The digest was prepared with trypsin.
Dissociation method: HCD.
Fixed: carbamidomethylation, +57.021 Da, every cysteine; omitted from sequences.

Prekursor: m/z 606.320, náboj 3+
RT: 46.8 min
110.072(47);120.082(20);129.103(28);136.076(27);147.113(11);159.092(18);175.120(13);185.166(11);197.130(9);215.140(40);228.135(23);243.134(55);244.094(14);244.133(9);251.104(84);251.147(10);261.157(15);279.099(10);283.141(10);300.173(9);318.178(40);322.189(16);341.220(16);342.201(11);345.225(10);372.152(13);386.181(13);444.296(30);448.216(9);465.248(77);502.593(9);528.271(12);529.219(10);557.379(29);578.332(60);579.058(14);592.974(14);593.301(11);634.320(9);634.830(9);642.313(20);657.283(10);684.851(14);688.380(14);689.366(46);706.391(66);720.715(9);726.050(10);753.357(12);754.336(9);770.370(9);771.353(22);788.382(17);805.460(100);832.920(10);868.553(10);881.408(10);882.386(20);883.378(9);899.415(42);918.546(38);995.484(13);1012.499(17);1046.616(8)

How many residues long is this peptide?
Number of residues: 16.

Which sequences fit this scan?
LEVGENEQIVQIFGNK (prob. 99%)

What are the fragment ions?
- 120.082: imm. F
- 129.103: y1-H2O
- 147.113: y1
- 215.140: a2
- 228.135: internal-VQ
- 243.134: b2
- 244.094: internal-EN
- 244.133: y2-NH3
- 261.157: y2
- 318.178: y3
- 341.220: internal-QIV
- 342.201: b3
- 372.152: internal-NEQ
- 448.216: y4-NH3
- 465.248: y4
- 528.271: b5
- 578.332: y5
- 642.313: b6
- 689.366: y6-NH3
- 706.391: y6
- 754.336: b7-NH3
- 771.353: b7
- 805.460: y7
- 881.408: b8-H2O
- 882.386: b8-NH3
- 899.415: b8
- 918.546: y8
- 1012.499: b9

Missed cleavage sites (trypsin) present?
It has none.